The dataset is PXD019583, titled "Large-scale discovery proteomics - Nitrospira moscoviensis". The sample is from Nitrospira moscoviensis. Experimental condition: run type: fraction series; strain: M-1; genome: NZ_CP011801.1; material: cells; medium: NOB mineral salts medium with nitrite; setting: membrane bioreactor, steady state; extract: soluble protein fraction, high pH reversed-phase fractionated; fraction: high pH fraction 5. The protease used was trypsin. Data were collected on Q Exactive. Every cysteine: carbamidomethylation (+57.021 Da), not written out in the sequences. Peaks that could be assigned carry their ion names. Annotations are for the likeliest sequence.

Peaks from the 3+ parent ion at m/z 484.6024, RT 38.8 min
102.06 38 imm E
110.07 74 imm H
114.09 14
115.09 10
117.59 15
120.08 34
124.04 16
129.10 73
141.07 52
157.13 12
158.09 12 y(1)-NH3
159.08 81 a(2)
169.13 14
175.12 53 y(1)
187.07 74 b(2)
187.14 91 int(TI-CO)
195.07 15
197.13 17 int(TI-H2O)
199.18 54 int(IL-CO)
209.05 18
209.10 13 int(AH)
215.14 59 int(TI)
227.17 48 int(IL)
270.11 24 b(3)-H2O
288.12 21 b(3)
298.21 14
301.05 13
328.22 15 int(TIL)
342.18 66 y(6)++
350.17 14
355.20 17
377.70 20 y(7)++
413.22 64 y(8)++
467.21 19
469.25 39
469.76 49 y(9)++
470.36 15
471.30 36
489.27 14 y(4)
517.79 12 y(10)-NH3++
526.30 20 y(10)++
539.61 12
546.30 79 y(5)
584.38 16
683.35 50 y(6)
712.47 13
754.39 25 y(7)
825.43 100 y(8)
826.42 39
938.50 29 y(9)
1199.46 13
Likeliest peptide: GETILIAAHGNSLR
How sure: 0.99
Formula: C62H106N20O20 | Precursor mass error: -2.7 ppm | Matched intensity: 69% | From protein: 2,3-bisphosphoglycerate-dependent phosphoglycerate mutase (gpmA, A0A0K2G771) | Location: 147-160 | Taxon: Nitrospira moscoviensis | Measured neutral mass: 1450.785 Da | Residues the ladder does not order: G1-E2, N11-L13